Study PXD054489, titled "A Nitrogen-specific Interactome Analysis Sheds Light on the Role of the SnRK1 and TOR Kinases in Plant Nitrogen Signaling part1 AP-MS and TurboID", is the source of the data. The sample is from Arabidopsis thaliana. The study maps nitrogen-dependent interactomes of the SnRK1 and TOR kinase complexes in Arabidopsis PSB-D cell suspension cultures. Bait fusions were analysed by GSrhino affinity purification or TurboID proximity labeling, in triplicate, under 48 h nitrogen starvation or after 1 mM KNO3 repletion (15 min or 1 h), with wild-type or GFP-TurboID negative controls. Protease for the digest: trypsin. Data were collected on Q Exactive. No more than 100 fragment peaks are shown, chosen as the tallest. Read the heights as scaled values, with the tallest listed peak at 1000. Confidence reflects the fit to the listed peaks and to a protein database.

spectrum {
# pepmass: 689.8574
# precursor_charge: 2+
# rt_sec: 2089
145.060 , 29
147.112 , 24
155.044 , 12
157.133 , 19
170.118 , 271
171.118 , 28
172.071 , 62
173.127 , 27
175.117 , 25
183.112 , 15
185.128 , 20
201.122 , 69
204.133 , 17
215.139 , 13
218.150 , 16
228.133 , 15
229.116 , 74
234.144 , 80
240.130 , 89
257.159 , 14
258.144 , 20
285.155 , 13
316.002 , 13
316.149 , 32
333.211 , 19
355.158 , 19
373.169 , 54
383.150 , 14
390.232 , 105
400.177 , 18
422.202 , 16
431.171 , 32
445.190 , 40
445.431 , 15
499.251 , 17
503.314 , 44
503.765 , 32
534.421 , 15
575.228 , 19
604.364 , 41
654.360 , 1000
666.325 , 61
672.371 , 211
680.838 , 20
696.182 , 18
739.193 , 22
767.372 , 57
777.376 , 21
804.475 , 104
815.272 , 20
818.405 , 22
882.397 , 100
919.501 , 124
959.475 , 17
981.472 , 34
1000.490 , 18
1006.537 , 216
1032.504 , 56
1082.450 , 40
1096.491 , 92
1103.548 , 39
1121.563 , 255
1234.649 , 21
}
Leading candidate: GSLDSDISTIGVSK
Assignment confidence: 0.99
Elemental formula: C57H99N15O24; Monoisotopic mass: 1377.6987 Da; Share of listed intensity explained: 34%; Backbone bonds with an ion: 11 of 13; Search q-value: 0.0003; Order taken from the database: G1-S2, I7-S8
Peak annotations: 145.060 b2, 147.112 y1, 234.144 y2, 240.130 b3-H2O, 258.144 b3, 316.149 int. SLD, 333.211 y3, 355.158 b4-H2O, 373.169 b4, 390.232 y4, 431.171 int. LDSD, 503.314 y5, 575.228 b6, 604.364 y6, 804.475 y8, 919.501 y9, 1006.537 y10, 1103.548 y11-H2O, 1121.563 y11, 1234.649 y12
Likely interfering peptide: GNIDVDTPFGAM(+15.99)K, charge 2, m/z 690.83; its peaks: 172.071 b2, 285.155 b3, 400.177 b4, 422.202 y4, 499.251 b5, 666.325 y6, 767.372 y7, 882.397 y8, 981.472 y9, 1096.491 y10